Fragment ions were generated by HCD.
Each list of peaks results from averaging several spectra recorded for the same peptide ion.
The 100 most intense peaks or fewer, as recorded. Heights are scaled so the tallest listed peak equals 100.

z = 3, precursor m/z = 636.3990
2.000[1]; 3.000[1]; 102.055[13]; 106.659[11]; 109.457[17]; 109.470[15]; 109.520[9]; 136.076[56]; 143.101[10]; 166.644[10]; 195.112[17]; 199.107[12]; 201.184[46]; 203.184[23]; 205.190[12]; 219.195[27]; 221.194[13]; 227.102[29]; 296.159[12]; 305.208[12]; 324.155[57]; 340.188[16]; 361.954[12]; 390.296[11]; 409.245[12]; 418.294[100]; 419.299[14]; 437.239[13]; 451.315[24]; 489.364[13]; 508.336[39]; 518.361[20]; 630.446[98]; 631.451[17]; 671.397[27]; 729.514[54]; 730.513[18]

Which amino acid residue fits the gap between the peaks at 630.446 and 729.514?
With a residue mass of 99.068, valine (V) matches the gap of 99.068.

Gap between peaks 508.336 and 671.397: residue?
Between the peaks lies a gap of 163.061, matching tyrosine (Y), for which the residue mass is 163.063.

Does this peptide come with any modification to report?
Yes. Reportable: an iTRAQ 8-plex tag on the N-terminus and an iTRAQ 8-plex tag on K12.

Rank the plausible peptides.
[iTRAQ8plex]-LVIVPPELAYGK[iTRAQ8plex], 0.99

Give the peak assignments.
418.294: b1
630.446: b3
324.155: int. PPE
136.076: imm Y
729.514: b4
508.336: y2
227.102: int. PE
671.397: y3
451.315: y1
730.513: b4 isotope
631.451: b3 isotope
195.112: int. PP
340.188: int. PEL
419.299: b1 isotope
489.364: a2
102.055: imm E
437.239: int. PPEL
199.107: int. PE-CO
305.208: intact tag
390.296: a1

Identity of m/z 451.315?
m/z 451.315: y1, the last residue (K), charge 1+.